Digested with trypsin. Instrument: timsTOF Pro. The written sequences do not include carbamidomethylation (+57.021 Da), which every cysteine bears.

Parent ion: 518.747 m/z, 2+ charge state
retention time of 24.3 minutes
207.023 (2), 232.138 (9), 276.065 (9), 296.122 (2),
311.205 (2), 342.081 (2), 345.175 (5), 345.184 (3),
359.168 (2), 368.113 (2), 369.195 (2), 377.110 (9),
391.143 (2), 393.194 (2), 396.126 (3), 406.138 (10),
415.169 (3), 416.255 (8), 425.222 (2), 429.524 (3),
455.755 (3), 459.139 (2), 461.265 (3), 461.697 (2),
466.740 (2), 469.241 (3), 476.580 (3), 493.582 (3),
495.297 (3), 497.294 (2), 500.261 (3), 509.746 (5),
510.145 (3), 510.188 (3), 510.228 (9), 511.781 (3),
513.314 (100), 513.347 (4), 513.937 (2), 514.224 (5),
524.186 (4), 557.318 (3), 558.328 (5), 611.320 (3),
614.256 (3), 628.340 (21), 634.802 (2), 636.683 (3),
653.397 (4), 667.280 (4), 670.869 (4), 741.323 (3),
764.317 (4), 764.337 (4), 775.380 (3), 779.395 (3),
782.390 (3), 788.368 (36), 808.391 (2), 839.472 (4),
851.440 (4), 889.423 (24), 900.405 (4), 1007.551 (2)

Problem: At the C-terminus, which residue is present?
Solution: Arginine, R.

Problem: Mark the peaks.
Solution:
ion	m/z
y2 +GR	232.138
y4 +AL	416.255
y5 +P	513.314
y6 +D	628.340
y7 +C	788.368
y8 +T	889.423
b4	524.186
y6-NH3	611.320
b3-H2O	391.143
precursor-H2O²⁺	509.746
precursor-NH3²⁺	510.228
int(CD)	276.065
int(TCD)	377.110

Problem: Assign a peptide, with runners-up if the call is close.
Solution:
  FTCDPALGR (99%)

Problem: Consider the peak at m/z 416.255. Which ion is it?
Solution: The identity of the m/z 416.255 peak is y4: the last 4 residues (ALGR), charge 1+.

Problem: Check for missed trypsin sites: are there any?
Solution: The peptide contains none.